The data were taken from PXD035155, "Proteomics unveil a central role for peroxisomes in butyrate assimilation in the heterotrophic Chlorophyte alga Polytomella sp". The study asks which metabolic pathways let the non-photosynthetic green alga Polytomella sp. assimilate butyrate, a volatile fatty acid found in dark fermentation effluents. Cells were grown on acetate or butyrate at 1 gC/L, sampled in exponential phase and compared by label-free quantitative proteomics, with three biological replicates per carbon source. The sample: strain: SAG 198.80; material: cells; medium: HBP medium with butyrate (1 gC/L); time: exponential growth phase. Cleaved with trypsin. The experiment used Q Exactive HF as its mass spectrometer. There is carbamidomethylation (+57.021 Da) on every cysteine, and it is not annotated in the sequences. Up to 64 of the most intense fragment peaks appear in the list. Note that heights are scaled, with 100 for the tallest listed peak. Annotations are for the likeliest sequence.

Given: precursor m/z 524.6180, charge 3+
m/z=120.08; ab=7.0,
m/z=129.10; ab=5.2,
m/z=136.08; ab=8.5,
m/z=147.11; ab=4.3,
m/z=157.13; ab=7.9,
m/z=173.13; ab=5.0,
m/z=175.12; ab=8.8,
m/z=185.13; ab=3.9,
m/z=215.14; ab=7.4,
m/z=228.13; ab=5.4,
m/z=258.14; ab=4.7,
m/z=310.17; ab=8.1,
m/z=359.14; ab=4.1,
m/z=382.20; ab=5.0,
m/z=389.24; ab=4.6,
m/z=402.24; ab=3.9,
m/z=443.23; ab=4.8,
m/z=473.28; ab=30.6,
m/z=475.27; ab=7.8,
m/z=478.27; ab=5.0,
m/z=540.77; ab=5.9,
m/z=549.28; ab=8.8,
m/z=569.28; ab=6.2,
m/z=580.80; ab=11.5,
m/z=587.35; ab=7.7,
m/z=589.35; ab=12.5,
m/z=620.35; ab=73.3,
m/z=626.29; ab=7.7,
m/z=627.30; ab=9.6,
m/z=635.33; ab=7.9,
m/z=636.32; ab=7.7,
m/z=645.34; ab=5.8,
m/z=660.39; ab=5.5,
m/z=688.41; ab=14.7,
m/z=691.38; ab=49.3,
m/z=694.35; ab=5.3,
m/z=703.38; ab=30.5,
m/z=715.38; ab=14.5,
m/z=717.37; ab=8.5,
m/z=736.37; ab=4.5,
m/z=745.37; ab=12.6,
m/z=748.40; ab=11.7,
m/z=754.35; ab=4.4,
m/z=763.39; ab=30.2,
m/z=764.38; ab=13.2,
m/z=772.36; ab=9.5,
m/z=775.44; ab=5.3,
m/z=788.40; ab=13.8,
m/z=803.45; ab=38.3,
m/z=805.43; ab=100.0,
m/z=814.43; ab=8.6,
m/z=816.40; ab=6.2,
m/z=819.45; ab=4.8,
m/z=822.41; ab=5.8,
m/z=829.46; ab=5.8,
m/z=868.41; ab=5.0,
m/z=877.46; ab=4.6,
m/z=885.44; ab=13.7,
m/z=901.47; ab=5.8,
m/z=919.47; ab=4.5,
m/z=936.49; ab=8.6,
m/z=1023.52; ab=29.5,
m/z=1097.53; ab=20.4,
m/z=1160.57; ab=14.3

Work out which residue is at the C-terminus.
Lysine (K)

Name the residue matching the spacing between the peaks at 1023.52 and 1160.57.
The interval measures 137.05 and matches histidine (H), residue mass 137.06.

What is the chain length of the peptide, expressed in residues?
Number of residues: 14.

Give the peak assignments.
120.08 Imm-F; 129.10 y1-H2O; 147.11 y1; 157.13 a2; 185.13 b2; 258.14 y2-H2O; 389.24 y3; 580.80 y10++; 589.35 y5; 636.32 y11-NH3++; 660.39 y6; 694.35 y12++; 919.47 y8-NH3; 936.49 y8; 1023.52 y9; 1160.57 y10

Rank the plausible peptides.
ALVQHSEFASILEK [near certain]

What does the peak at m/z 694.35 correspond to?
The signal at m/z 694.35 corresponds to y12++, namely the last 12 residues (VQHSEFASILEK), charge 2+.

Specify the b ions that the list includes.
b2.